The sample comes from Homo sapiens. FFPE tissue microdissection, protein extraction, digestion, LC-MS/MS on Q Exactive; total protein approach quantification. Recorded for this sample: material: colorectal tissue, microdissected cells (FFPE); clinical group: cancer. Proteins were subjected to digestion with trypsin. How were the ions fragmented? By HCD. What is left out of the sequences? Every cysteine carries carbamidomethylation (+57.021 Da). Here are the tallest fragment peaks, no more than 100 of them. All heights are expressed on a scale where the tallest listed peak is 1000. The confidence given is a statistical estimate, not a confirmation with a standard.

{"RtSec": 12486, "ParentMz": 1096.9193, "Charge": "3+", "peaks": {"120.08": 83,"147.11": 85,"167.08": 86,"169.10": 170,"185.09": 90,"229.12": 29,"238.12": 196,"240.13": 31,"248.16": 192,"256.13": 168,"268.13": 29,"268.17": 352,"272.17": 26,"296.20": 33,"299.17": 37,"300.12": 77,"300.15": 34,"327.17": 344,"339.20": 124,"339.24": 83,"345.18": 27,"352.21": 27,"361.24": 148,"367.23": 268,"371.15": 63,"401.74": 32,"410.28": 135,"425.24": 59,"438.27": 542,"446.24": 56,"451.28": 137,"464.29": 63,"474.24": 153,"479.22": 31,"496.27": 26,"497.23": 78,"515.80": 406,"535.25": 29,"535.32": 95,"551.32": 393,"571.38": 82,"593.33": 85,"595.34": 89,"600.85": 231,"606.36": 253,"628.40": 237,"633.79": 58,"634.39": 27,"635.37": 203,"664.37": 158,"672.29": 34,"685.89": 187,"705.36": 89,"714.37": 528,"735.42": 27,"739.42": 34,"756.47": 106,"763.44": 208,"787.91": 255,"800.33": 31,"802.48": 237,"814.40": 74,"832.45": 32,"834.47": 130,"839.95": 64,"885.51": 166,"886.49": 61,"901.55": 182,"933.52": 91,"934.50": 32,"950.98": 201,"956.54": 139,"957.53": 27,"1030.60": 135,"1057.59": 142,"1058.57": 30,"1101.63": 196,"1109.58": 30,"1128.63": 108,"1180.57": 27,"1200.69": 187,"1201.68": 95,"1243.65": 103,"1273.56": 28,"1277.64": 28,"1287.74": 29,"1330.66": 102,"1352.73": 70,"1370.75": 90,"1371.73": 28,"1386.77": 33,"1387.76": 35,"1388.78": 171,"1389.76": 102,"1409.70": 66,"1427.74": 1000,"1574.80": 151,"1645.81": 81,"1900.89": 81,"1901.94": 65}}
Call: PAVVAPAPVVEAVSTPSAAFPSDATAEQGPILTK (high, 99%)
Calculated mass: 3287.7289 Da; Matched intensity: 71%; Backbone bonds with an ion: 27 of 33; Protein match: Interleukin enhancer-binding factor 3 (ILF3, Q12906); Species: Homo sapiens; Measured neutral mass: 3287.736 Da; Residues whose order the peaks leave open: P1-A2, P8-V9, P16-A19, P30-I31
Ion assignments: 147.11 [y1]; 248.16 [y2]; 361.24 [y3]; 571.38 [y5]; 628.40 [y6]; 756.47 [y7]; 885.51 [y8]; 956.54 [y9]; 1057.59 [y10]; 1128.63 [y11]; 1243.65 [y12]; 1330.66 [y13]; 1427.74 [y14]; 714.37 [y14++]; 1574.80 [y15]; 787.91 [y15++]; 950.98 [y19++]; 169.10 [b2]; 268.17 [b3]; 367.23 [b4]; 438.27 [b5]; 535.32 [b6]; 606.36 [b7]; 802.48 [b9]; 901.55 [b10]; 1030.60 [b11]; 1101.63 [b12]; 1200.69 [b13]; 1287.74 [b14]; 1388.78 [b15]; 739.42 [y7-NH3]; 1409.70 [y14-H2O]; 705.36 [y14-H2O++]; 1370.75 [b15-H2O]; 339.24 [a4]; 410.28 [a5]; 167.08 [internal PS-H2O]; 185.09 [internal PS]; 229.12 [internal VE]; 238.12 [internal PSA-H2O]; 240.13 [internal APA]; 256.13 [internal PSA]; 296.20 [internal PVV]; 300.12 [internal PSD]; 300.15 [internal VEA]; 327.17 [internal PSAA]; 339.20 [internal VAPA]; 371.15 [internal PSDA]; 425.24 [internal PVVE]; 464.29 [internal PAPVV]; 474.24 [internal PSAAF]; 496.27 [internal PVVEA]; 593.33 [internal PAPVVE]; 595.34 [internal PVVEAV]; 120.08 [imm. F]